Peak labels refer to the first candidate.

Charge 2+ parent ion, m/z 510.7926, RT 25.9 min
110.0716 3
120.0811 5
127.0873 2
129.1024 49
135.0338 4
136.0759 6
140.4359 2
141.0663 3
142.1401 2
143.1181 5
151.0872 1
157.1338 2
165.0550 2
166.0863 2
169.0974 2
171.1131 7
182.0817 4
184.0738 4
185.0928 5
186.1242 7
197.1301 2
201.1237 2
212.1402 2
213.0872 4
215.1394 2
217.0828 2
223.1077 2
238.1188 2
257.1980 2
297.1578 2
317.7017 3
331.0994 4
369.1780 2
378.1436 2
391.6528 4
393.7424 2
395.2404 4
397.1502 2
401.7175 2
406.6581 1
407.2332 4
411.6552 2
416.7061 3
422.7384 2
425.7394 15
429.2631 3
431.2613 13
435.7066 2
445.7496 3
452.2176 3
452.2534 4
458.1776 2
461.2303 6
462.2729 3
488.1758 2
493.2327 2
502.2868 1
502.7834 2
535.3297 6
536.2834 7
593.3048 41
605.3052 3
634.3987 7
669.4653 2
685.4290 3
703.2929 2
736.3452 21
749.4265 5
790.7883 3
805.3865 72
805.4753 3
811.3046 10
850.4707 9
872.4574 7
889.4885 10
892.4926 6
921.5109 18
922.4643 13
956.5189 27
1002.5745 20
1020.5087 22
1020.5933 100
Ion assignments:
407.2332 y3
535.3297 y4
634.3987 y5
317.7017 y5(2+)
749.4265 y6
850.4707 y7
425.7394 y7(2+)
921.5109 y8
171.1131 b2
215.1394 y2-CH4SO
685.4290 y6-CH4SO
393.7424 y7-CH4SO(2+)
452.2534 y8-H2O(2+)
369.1780 b4-H2O
143.1181 a2
Interpretation: VATDVKKLM(+15.99) - fairly high
PTMs: oxidation on M9
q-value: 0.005
Source protein: BAR/IMD domain-containing adapter protein 2-like 2 (BAIAP2L2, Q6UXY1)
Residues: 484-492
Protein's organism: Homo sapiens
Order taken from the database: K7-M9

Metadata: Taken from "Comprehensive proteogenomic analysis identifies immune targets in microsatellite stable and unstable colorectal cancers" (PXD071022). The sample was sourced from Homo sapiens. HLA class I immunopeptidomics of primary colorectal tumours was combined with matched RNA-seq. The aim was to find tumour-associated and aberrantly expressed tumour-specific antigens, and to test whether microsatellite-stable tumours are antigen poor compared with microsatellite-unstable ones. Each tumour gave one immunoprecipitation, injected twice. The sample: material: primary tumor tissue (colon); clinical group: colorectal adenocarcinoma; extract: HLA class I peptides (W6/32 immunoprecipitation). The analysis was done without digesting the sample with a protease. Recorded on Orbitrap Ascend.